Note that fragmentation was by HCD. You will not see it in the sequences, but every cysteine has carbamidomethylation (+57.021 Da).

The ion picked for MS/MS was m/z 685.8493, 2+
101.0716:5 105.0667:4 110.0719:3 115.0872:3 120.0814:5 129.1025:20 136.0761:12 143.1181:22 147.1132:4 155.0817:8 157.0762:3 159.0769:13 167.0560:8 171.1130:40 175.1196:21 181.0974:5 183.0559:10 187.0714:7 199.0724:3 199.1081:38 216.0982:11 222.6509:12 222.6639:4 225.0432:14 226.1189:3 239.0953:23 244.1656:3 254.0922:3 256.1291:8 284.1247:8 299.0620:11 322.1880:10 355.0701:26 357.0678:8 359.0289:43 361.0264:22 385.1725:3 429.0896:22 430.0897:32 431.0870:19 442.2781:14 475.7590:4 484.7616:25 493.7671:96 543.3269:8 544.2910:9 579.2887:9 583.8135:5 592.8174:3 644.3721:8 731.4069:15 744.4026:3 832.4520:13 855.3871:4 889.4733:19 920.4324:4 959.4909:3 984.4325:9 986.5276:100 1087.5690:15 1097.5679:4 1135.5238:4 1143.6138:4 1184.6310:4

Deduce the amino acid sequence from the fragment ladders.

Neutral precursor mass: 1369.684 Da, from m/z 685.8493 at charge 2+.

y ladder, read from the C-terminal end, beginning with water plus a proton (19.018):
y1 175.1196: +156.1018 = R
y? 442.2781: +267.1585 = a gap, left open
y? 543.3269: +101.0488 = T
y? 644.3721: +101.0452 = T
y? 731.4069: +87.0348 = S
y? 832.4520: +101.0451 = T
y? 889.4733: +57.0213 = G
y? 986.5276: +97.0543 = P
y? 1087.5690: +101.0414 = T
y? 1184.6310: +97.0620 = P
From the last y ion to the whole peptide (MH+): 186.06 = possibly W, or A + D, or E + G

b series, read from the N-terminus, starting from a proton (1.007):
b? 187.0714: +186.0641 = possibly W, or A + D, or E + G
b? 284.1247: +97.0533 = P
b? 385.1725: +101.0478 = T

Partial sequence: {186.0641}PTPGTSTT{267.1585}R.

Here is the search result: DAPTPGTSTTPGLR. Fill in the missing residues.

186.0641 = DA (calculated 186.064)
267.1585 = PGL (calculated 267.158)
Total: 1369.684 Da calculated, 1369.684 Da from the precursor.

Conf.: 99%
Fragment assignments:
143.1181,GL-CO internal
155.0817,PG internal
159.0769,a2
171.1130,GL internal
175.1196,y1
181.0974,PT-H2O internal
187.0714,b2
199.1081,PT internal
256.1291,a3
284.1247,b3
385.1725,b4
442.2781,y4
484.7616,y10-H2O^2+
493.7671,y10^2+
543.3269,y5
544.2910,y11^2+
583.8135,y12-H2O^2+
592.8174,y12^2+
644.3721,y6
731.4069,y7
832.4520,y8
889.4733,y9
986.5276,y10
1087.5690,y11
1184.6310,y12